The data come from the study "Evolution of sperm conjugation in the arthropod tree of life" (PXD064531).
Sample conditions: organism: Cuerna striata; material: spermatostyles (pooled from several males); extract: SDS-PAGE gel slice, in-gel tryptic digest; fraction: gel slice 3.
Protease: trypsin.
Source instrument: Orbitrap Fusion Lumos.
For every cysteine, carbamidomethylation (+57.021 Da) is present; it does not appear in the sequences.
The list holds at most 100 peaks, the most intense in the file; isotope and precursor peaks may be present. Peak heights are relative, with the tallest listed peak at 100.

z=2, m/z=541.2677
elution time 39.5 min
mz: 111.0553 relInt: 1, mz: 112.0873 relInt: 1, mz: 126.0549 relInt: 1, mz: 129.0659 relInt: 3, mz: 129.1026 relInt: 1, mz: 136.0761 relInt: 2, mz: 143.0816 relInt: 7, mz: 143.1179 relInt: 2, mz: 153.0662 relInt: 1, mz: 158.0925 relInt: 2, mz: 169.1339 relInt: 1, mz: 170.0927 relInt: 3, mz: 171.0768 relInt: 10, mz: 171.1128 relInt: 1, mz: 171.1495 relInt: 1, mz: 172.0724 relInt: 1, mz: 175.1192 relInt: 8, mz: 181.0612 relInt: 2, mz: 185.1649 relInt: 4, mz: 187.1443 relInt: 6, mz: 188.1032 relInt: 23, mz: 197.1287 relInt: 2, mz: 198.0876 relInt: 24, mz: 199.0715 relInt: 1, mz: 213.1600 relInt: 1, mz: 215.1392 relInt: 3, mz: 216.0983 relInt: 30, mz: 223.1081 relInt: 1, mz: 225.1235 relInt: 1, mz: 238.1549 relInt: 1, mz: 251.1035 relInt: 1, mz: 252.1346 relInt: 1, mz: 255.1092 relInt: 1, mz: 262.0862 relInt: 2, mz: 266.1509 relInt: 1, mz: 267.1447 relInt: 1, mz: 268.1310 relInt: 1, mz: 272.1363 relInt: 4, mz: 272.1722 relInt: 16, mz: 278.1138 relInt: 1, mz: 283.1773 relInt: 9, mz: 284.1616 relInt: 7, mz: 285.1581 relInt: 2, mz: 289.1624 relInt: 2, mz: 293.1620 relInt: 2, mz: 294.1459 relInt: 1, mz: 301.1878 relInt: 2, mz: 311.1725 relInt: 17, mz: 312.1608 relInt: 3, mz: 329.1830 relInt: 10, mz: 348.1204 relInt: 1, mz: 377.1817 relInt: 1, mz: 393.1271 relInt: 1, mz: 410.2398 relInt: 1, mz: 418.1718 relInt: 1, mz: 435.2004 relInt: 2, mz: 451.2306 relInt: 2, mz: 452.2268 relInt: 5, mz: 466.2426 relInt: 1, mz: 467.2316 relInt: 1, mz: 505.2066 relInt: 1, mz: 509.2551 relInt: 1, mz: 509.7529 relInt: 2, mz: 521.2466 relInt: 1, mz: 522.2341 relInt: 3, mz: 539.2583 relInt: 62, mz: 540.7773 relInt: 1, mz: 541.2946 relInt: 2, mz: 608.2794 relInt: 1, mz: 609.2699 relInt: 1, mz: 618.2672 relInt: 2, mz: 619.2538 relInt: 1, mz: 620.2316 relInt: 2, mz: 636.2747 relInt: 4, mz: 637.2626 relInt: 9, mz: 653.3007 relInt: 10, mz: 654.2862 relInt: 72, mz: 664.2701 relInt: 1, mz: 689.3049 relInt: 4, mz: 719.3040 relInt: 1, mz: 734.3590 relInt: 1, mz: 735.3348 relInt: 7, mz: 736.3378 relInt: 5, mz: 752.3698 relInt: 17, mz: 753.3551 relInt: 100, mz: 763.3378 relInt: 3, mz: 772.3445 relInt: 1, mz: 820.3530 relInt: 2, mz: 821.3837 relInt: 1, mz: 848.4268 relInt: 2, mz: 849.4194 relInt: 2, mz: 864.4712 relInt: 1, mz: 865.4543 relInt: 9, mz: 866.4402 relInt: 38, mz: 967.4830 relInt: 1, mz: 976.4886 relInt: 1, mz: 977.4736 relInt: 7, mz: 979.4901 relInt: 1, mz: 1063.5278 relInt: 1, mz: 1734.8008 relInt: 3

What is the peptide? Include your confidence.
NTIVN(+0.98)SYNR
Probability: 99%

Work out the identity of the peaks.
112.0873 (R-NH3 immonium) | 136.0761 (Y immonium) | 158.0925 (y1-NH3) | 175.1192 (y1) | 185.1649 (IV-CO internal) | 187.1443 (TI-CO internal) | 188.1032 (a2) | 197.1287 (TI-H2O internal) | 198.0876 (b2-H2O) | 199.0715 (b2-NH3) | 213.1600 (IV internal) | 215.1392 (TI internal) | 216.0983 (b2) | 223.1081 (SY-CO internal) | 251.1035 (SY internal) | 272.1363 (y2-NH3) | 278.1138 (YN internal) | 289.1624 (y2) | 301.1878 (a3) | 311.1725 (b3-H2O) | 329.1830 (b3) | 377.1817 (y6++) | 410.2398 (b4-H2O) | 435.2004 (y3-NH3) | 452.2268 (y3) | 521.2466 (y4-H2O) | 522.2341 (y4-NH3) | 539.2583 (y4) | 636.2747 (y5-H2O) | 637.2626 (y5-NH3) | 654.2862 (y5) | 753.3551 (y6) | 848.4268 (y7-H2O) | 849.4194 (y7-NH3) | 866.4402 (y7) | 967.4830 (y8)

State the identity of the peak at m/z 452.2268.
m/z: 452.2268 | Ion: y3 | Description: the last 3 residues (YNR), charge 1+

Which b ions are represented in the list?
b2 and b3.